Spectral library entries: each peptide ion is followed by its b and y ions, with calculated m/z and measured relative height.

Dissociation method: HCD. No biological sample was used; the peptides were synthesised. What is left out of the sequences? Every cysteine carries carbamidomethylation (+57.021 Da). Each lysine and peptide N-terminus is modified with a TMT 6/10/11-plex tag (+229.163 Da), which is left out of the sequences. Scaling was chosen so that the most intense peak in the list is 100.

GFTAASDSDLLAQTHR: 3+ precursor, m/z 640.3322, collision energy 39
175.119	35	y1
271.146	1	y4(2+)
287.192	5	b1
306.664	5	y5(2+)
312.178	13	y2
363.206	6	y6(2+)
413.226	22	y3
419.748	2	y7(2+)
434.260	14	b2
535.308	36	b3
541.284	31	y4
606.345	89	b4
612.321	100	y5
677.382	56	b5
725.405	54	y6
764.414	13	b6
838.489	16	y7
879.441	16	b7
953.516	8	y8
966.473	2	b8
1040.548	7	y9
1081.500	43	b9
1155.575	3	y10
1194.584	5	b10
1242.607	2	y11

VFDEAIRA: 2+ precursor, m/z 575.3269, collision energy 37
246.156	13	y2
329.239	46	b1
359.240	16	y3
430.277	43	y4
476.307	13	b2
530.803	23	b7(2+)
559.320	97	y5
591.334	100	b3
674.347	12	y6
720.377	75	b4
791.414	98	b5
821.415	39	y7
904.498	20	b6

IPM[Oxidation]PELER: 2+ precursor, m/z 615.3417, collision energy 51
175.119	100	y1
304.162	10	y2
322.174	2	y5(2+)
343.254	67	b1
417.246	29	y3
440.307	8	b2
546.288	4	y4
587.342	5	b3
643.341	21	y5

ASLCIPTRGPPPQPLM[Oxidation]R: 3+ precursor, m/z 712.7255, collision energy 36
175.119	55	y1
301.207	18	b1
388.239	9	b2
501.323	18	b3
564.823	36	b8(2+)
593.334	36	b9(2+)
641.861	18	b10(2+)
661.354	64	b4
690.387	18	b11(2+)
774.438	55	b5
802.943	100	b13(2+)
854.455	9	y7
908.011	27	b15(2+)
951.508	9	y8
972.539	9	b7
981.529	9	b16(2+)
1008.530	9	y9
1282.714	18	b10

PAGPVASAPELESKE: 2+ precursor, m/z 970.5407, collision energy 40
327.223	9	b1
398.260	100	b2
455.282	90	b3
505.318	25	y2
552.334	11	b4
592.350	56	y3
651.403	47	b5
721.393	18	y4
722.440	38	b6
809.472	39	b7
834.477	18	y5
880.509	22	b8
963.520	3	y6
1060.572	38	y7
1106.604	6	b10
1131.609	10	y8
1218.641	8	y9
1289.679	6	y10
1348.731	3	b12
1485.800	1	y12
1542.821	2	y13

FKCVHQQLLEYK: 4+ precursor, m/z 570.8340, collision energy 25
270.173	3	y2(2+)
376.276	18	y1
377.556	2	b5(3+)
391.237	2	y4(2+)
420.243	14	b6(3+)
462.936	74	y9(3+)
497.301	4	b4(2+)
500.623	100	b8(3+)
511.808	1	y6(2+)
538.318	45	b9(3+)
539.339	46	y2
565.831	33	b5(2+)
575.837	4	y7(2+)
581.332	49	b10(3+)
629.860	15	b6(2+)
635.687	4	b11(3+)
668.382	56	y3
693.889	11	b7(2+)
750.432	13	b8(2+)
781.466	41	y4
806.974	6	b9(2+)
871.495	5	b10(2+)
894.550	14	y5
1022.608	3	y6

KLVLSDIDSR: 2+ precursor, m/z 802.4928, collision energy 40
175.119	17	y1
262.151	100	y2
377.178	2	y3
490.262	27	y4
500.352	2	b5(2+)
557.865	24	b6(2+)
587.428	21	b1
605.289	3	y5
614.407	2	b7(2+)
671.921	8	b8(2+)
692.321	3	y6
700.512	12	b2
799.581	12	b3
805.405	4	y7
904.473	4	y8
912.665	5	b4
999.697	3	b5
1017.557	6	y9
1114.724	19	b6
1227.808	1	b7
1342.835	13	b8
1429.867	5	b9

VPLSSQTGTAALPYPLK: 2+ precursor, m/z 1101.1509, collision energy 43
329.239	75	b1
376.276	58	y1
426.291	7	b2
489.360	8	y2
539.375	13	b3
586.413	100	y3
626.407	10	b4
713.440	5	b5
749.476	10	y4
841.498	7	b6
846.529	36	y5
942.546	3	b7
959.613	4	y6
999.567	3	b8
1030.650	1	y7
1100.615	5	b9
1101.687	9	y8
1171.652	5	b10
1242.689	7	b11
1355.773	3	b12

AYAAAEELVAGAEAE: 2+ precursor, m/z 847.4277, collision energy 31
148.060	15	y1
219.098	16	y2
301.207	6	b1
348.140	6	y3
464.271	5	b2
476.199	3	y5
535.308	9	b3
547.236	8	y6
606.345	22	b4
677.382	28	b5
806.425	30	b6
935.467	100	b7
1048.551	63	b8
1147.620	34	b9
1218.657	14	b10
1275.678	6	b11
1346.715	1	b12